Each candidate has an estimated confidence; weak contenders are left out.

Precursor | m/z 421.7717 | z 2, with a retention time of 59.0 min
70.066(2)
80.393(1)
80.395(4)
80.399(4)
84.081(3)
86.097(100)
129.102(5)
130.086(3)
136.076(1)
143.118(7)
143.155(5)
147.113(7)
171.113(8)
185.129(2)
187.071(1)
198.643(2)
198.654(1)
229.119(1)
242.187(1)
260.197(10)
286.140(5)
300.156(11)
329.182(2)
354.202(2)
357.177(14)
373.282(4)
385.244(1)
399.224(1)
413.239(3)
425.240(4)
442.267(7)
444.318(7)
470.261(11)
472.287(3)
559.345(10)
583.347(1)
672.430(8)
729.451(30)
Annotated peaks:
- y1, 147.113
- y2, 260.197
- y3, 373.282
- y4, 444.318
- y5, 559.345
- y6, 672.430
- y7, 729.451
- b2, 171.113
- b4, 399.224
- b5, 470.261
- b6, 583.347
- y1-18, 129.102
- y1-17, 130.086
- y2-18, 242.187
- a2, 143.118
- a5, 442.267
- int AL, 185.129
- int DA, 187.071
- int LD, 229.119
- int GLD, 286.140
- int LDA, 300.156
- int GLDA, 357.177
- int LDAL, 413.239
- immonium K-17, 84.081
- immonium L/I, 86.097
Ranked matches:
1. LGLDALLK	0.99
Chemical formula: C39H71N9O11; Theoretical neutral mass: 841.5273 Da; Share of listed intensity explained: 89%; Cleavages seen: 7 of 7; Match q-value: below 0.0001; Observed mass: 841.529 Da; Order taken from the database: none

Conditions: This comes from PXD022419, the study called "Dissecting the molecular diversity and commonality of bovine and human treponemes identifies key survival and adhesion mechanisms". Sample conditions: organism: Treponema phagedenis; material: cell pellet. Enzyme: trypsin. These spectra were measured on Q Exactive.